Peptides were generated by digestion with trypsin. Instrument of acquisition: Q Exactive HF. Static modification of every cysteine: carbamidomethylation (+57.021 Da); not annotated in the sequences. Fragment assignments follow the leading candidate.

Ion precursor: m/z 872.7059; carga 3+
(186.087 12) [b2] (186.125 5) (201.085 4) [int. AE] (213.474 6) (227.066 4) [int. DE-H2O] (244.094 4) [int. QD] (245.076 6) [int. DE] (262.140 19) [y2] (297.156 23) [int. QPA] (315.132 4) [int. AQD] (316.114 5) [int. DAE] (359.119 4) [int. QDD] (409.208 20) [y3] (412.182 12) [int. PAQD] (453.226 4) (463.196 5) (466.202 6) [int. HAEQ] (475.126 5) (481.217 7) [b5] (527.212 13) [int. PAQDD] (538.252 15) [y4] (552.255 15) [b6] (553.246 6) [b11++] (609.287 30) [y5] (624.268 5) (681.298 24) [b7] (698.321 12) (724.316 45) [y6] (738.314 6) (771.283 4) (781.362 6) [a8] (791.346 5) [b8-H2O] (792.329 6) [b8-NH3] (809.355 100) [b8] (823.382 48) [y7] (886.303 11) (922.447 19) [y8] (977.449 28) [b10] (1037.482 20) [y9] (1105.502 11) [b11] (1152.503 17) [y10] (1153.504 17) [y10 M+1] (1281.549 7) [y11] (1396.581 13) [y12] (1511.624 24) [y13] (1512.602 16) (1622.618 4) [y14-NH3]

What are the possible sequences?
ANASHAEQPAQDDEDDVVDAEFDK (confidence 99%)

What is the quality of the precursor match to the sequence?
With a calculated m/z of 872.7038, the error comes to +2.4 ppm.